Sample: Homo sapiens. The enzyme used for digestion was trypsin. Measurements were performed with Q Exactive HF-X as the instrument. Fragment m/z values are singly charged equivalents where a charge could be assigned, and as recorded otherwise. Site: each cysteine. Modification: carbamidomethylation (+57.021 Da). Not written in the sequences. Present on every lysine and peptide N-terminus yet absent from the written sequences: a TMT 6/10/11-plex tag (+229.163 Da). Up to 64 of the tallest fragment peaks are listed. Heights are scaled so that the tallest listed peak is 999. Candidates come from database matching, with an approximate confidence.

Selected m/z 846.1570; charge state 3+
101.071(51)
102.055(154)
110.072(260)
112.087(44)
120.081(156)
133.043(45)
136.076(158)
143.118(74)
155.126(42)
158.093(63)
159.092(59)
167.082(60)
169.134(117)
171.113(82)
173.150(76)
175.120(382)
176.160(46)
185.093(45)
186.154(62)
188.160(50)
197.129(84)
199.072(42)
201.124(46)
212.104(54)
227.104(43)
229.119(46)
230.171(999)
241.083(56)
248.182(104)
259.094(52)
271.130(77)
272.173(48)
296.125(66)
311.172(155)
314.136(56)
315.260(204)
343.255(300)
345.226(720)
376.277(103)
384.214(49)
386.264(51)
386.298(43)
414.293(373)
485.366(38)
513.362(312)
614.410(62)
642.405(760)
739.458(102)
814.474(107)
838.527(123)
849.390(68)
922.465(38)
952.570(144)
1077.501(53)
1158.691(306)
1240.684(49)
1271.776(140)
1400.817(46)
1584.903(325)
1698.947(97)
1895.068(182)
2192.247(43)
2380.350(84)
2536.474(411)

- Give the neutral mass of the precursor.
  With 1.00728 as the proton mass, (m/z − 1.00728) × 3 = 2535.449 Da.

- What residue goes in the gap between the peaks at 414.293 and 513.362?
  Gap: 99.069 | Match: valine (V) | Residue mass: 99.068

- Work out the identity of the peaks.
  230.171: intact tag | 642.405: b4 | 345.226: y3 | 2536.474: parent | 175.120: y1 | 414.293: b2 | 1584.903: y12 | 513.362: b3 | 1158.691: y8 | 343.255: b1 | 315.260: a1 | 1895.068: y15 | 311.172: int(PVN) | 102.055: imm(E) | 952.570: b7 | 1271.776: y9 | 838.527: b6 | 169.134: int(PV-28) | 814.474: int(PKMLD) | 739.458: b5 | 1698.947: y13 | 197.129: int(PV) | 171.113: int(AV) | 143.118: int(AV-28) | 296.125: int(PSE-18) | 158.093: y1-17 | 614.410: a4 | 167.082: int(PS-18) | 314.136: int(PSE) | 212.104: int(NP) | 229.119: int(VE) | 201.124: int(VE-28) | 1400.817: y10 | 185.093: int(PS) | 112.087: imm(R-17) | 386.298: a2 | 2192.247: b16 | 227.104: int(EP) | 485.366: a3

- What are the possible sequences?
  IAVEPVNPSELPKMLDGLR (prob. 99%)

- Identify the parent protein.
  116 kDa U5 small nuclear ribonucleoprotein component (EFTUD2, Q15029), residues 590 to 608.

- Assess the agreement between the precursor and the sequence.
  The deviation from the calculated m/z of 846.1573 is -0.3 ppm.

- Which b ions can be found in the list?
  b1, b2, b3, b4, b5, b6, b7 and b16.

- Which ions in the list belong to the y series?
  y1, y3, y8, y9, y10, y12, y13 and y15.